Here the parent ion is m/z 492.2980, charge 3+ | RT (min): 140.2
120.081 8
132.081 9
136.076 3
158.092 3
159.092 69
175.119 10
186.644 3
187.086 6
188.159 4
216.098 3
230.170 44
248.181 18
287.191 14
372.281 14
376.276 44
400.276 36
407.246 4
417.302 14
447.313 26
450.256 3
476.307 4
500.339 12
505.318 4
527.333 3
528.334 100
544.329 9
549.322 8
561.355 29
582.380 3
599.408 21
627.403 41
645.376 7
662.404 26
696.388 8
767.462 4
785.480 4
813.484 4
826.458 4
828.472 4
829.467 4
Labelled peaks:
  159.092 imm. W
  216.098 int(TN)
  230.170 whole tag
  287.191 b1+
  372.281 a2+
  376.276 y1+
  400.276 b2+
  447.313 y2+
  500.339 a3+
  528.334 b3+
  544.329 y3-NH3+
  561.355 y3+
  599.408 a4+
  627.403 b4+
  645.376 y4-NH3+
  662.404 y4+
  813.484 b5+
Putative peptide: [+229.1629]-GIQVWTNAK[+229.1629]
Confidence: very strong
Precursor error: +0.8 ppm; Backbone bonds with an ion: 8 of 8; Protein match: Sorting nexin-4 (SNX4, O95219); Taxon: Homo sapiens

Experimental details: The sample was taken from Homo sapiens. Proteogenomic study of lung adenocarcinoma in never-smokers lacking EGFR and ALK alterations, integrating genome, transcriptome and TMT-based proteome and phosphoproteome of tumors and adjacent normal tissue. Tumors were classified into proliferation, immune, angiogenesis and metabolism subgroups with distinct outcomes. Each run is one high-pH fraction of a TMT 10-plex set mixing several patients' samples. Sample details: material: lung tissue; clinical group: never-smoker lung adenocarcinoma without EGFR or ALK alteration; extract: tryptic peptides, high-pH reversed-phase fraction, global proteome; fraction: 21. Digestion of the proteins employed trypsin. Instrument and fragmentation method: Q Exactive, HCD.